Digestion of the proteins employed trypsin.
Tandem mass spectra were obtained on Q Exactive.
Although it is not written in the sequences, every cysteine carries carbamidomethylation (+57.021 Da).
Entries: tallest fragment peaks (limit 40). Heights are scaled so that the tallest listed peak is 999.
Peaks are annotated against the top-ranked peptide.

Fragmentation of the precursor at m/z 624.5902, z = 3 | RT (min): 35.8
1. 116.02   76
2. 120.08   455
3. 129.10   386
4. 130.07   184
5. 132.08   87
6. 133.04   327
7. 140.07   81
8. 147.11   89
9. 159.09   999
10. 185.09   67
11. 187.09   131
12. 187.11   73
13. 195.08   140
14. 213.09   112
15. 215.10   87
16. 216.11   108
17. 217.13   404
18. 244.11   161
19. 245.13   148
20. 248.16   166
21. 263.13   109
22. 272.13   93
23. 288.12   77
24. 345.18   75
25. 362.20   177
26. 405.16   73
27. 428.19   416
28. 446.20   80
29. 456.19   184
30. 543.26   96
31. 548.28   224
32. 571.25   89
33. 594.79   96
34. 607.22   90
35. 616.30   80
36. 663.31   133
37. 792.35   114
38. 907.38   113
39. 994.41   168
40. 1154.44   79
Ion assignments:
ion	m/z
y(1) +K	147.11
y(2) +T	248.16
y(3) +N	362.20
y(4) +W	548.28
y(5) +D	663.31
y(6) +E	792.35
y(7) +D	907.38
y(8) +S	994.41
y(9) +C	1154.44
b(3) +ETG	288.12
b(5) +WP	571.25
y(1)-H2O	129.10
y(3)-NH3	345.18
b(2)-H2O	213.09
b(4)-H2O	456.19
a(5)	543.26
int GW-CO	216.11
int PF-CO	217.13
int GW	244.11
int PF	245.13
int PFC	405.16
int PFCSD	607.22
imm F	120.08
imm C(cam)	133.04
imm W	159.09
Peptide: ETGWPFCSDEDWNTK - 0.99
Elemental formula: C82H110N20O29S
Calculated monoisotopic mass: 1870.7468 Da
Precursor error: +1.0 ppm
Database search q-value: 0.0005
Neutral mass: 1870.749 Da